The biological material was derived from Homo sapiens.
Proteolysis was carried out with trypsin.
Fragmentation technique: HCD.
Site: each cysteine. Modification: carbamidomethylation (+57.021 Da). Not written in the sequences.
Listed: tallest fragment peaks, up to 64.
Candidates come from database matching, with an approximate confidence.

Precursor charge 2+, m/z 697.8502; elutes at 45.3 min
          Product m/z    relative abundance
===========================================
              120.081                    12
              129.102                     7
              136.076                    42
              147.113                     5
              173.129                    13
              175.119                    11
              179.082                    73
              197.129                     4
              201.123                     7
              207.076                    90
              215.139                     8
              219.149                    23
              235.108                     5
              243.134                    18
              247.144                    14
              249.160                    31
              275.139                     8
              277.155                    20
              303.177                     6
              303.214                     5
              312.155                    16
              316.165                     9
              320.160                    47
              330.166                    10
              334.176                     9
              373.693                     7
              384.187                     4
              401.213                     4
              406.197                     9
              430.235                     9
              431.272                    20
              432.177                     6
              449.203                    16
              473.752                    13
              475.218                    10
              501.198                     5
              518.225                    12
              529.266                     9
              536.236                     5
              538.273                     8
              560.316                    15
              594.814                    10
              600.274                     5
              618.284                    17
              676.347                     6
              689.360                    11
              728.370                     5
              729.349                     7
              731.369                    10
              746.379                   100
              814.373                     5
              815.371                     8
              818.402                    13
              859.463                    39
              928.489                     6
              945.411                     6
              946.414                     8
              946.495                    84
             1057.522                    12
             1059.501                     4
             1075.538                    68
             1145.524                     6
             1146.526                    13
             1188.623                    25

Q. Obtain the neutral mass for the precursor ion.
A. 1393.686 Da, which is the difference m/z − 1.00728 multiplied by 2.

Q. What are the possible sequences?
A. [Carbamyl]-YLESLGEEQRK
Match confidence: 99%

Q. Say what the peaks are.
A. 746.379 y6+ | 207.076 b1+ | 946.495 y8+ | 179.082 a1+ | 1075.538 y9+ | 320.160 b2+ | 136.076 immonium Y | 859.463 y7+ | 1188.623 y10+ | 431.272 y3+ | 243.134 LE internal | 449.203 b3+ | 312.155 LES-H2O internal | 560.316 y4+ | 473.752 y8++ | 173.129 SL-CO internal | 518.225 b4-H2O+ | 1057.522 y9-H2O+ | 689.360 y5+ | 594.814 y10++ | 330.166 LES internal | 430.235 y7++ | 529.266 y9-H2O++ | 538.273 y9++ | 946.414 b8-H2O+ | 215.139 LE-CO internal | 129.102 y1-H2O+ | 373.693 y6++ | 201.123 SL internal | 729.349 y6-NH3+ | 928.489 y8-H2O+ | 303.214 y2+ | 536.236 b4+ | 147.113 y1+ | 728.370 y6-H2O+